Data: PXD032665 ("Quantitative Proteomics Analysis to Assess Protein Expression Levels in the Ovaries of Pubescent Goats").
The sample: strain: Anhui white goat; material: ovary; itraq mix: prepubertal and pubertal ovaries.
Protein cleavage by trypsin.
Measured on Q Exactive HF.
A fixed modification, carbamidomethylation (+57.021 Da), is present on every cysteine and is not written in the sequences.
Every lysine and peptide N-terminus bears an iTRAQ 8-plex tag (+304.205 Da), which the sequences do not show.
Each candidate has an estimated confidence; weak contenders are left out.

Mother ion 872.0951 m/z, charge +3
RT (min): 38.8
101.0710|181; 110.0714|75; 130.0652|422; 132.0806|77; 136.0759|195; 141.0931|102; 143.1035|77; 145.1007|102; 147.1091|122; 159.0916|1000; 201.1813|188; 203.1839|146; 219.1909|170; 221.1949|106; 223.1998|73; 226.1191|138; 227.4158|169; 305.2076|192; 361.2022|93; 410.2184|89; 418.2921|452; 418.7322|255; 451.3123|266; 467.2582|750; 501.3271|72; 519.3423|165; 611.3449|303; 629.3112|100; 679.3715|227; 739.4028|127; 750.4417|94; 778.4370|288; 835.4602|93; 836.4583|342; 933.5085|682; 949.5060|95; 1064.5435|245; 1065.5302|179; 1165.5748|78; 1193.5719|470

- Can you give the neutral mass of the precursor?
  The value is 2613.263 Da, the product of (m/z − 1.00728) and 3.

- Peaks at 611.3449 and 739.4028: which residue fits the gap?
  Subtraction gives 128.0579, which matches the residue mass of glutamine (Q) (128.0586).

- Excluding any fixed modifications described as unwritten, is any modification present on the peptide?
  The answer is no.

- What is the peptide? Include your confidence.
  LTCVGNDEWSSQPPQCK (secure, 99%)

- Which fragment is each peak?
  y1+ = 451.3123 | y2+ = 611.3449 | y3+ = 739.4028 | y4+ = 836.4583 | y4++ = 418.7322 | y5+ = 933.5085 | y5++ = 467.2582 | b1+ = 418.2921 | b2+ = 519.3423 | b3+ = 679.3715 | b4+ = 778.4370 | b5+ = 835.4602 | b6+ = 949.5060 | b8+ = 1193.5719 | y4-NH3++ = 410.2184 | b2-H2O+ = 501.3271 | a4+ = 750.4417 | a8+ = 1165.5748 | internal QP = 226.1191 | imm. Q = 101.0710 | imm. W = 159.0916

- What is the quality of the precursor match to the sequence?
  The error is -5.4 ppm relative to the theoretical m/z of 872.0998.

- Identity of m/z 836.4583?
  m/z 836.4583 is assigned as y4+, that is, the last 4 residues (PQCK), charge 1+.

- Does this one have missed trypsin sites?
  The peptide contains none.